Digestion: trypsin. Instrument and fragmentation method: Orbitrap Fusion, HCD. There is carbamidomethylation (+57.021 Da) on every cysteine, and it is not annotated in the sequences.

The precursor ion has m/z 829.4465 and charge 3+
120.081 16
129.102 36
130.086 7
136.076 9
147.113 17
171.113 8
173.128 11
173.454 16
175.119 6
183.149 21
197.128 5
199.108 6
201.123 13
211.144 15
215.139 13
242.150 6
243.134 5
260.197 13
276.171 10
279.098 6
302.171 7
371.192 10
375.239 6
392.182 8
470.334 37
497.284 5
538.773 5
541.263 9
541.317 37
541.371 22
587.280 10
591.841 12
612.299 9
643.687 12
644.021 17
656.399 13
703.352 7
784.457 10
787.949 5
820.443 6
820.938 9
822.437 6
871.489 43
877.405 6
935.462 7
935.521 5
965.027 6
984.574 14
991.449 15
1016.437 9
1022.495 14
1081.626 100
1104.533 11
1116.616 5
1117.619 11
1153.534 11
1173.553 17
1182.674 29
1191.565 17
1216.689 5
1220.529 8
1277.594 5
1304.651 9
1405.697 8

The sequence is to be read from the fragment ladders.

The 3+ precursor ion, m/z 829.4465, has neutral mass 2485.318 Da.

y ladder, starting at 19.018 for water plus a proton, read from the C-terminus:
y1 147.113: +128.095 = K
y2 260.197: +113.084 = L/I
y4 470.334: +210.137 = a gap that may be L/I + P (this step gives no order)
y5 541.371: +71.037 = A
y6 656.399: +115.028 = D
y7 784.457: +128.058 = Q
y8 871.489: +87.032 = S
y9 984.574: +113.085 = L/I
y10 1081.626: +97.052 = P
y11 1182.674: +101.048 = T
Whole peptide (MH+) minus the last y ion: 1303.65 = unidentified residues

b-ion ladder, read starting at the N-terminus, from a single proton (1.007):
b2 276.171: +275.164 = a gap that may be F + K (this step gives no order)
b3 375.239: +99.068 = V
b 877.405: +502.166 = unidentified residues
b 991.449: +114.044 = N
b 1104.533: +113.084 = L/I
b 1191.565: +87.032 = S
b 1304.651: +113.086 = L/I
b 1405.697: +101.046 = T

Sequence with mass gaps: (275.164 Da)V(502.166 Da)NLSLTPLSQDA(210.137 Da)LK. L = Leu or Ile.

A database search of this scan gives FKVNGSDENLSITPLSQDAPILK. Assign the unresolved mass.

Gap 275.164 -> FK (275.163)
Gap 502.166 -> NGSDE (502.166)
Gap 210.137 -> PI (210.137)
Its calculated mass is 2485.306 Da, and the precursor gives 2485.318.

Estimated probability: 99%
Assigned peaks:
1081.626: y10
871.489: y8
541.317: y10 2+
470.334: y4
129.102: y1-H2O
1182.674: y11
541.371: y5
183.149: internal-PL-CO
1173.553: b11-H2O
147.113: y1
1191.565: b11
120.081: Imm-F
991.449: b9
211.144: internal-PL
984.574: y9
201.123: internal-LS
215.139: internal-IT
260.197: y2
656.399: y6
591.841: y11 2+
173.128: internal-LS-CO
1104.533: b10
276.171: b2
587.280: b11-H2O 2+
784.457: y7
612.299: internal-PLSQDA
541.263: internal-PLSQD
1304.651: b12
171.113: internal-TP-CO
1405.697: b13
703.352: b13 2+
130.086: y1-NH3
302.171: internal-SIT
877.405: b8
199.108: internal-TP
375.239: b3
197.128: internal-IT-H2O